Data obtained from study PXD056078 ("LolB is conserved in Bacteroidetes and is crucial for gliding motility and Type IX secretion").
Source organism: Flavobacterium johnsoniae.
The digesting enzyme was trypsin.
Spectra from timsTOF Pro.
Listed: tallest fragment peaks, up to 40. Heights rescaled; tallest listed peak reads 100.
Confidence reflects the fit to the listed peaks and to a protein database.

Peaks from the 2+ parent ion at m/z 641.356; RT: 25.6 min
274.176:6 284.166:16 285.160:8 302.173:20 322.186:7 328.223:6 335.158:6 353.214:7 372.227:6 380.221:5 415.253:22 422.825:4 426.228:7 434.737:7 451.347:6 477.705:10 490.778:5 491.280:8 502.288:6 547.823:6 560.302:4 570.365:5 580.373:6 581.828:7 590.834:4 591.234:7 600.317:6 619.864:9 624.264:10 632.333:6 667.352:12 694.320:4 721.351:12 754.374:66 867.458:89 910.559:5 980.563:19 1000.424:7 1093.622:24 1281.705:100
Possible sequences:
1. TSLILSDYNKK (0.99)
PTMs: none
Molecular formula: C57H96N14O19
Calculated monoisotopic mass: 1280.6976 Da
Backbone bonds with an ion: 6 of 10
Species: Flavobacterium johnsoniae
Precursor neutral mass: 1280.697 Da
Order not shown by the fragments: D7-K11
What each peak is:
a3	274.176
b3-18	284.166
b3	302.173
y3-17	372.227
b4	415.253
y8^2+	490.778
y10-18^2+	581.828
y10^2+	590.834
y5	667.352
y6	754.374
y7	867.458
y9	1093.622
precursor	1281.705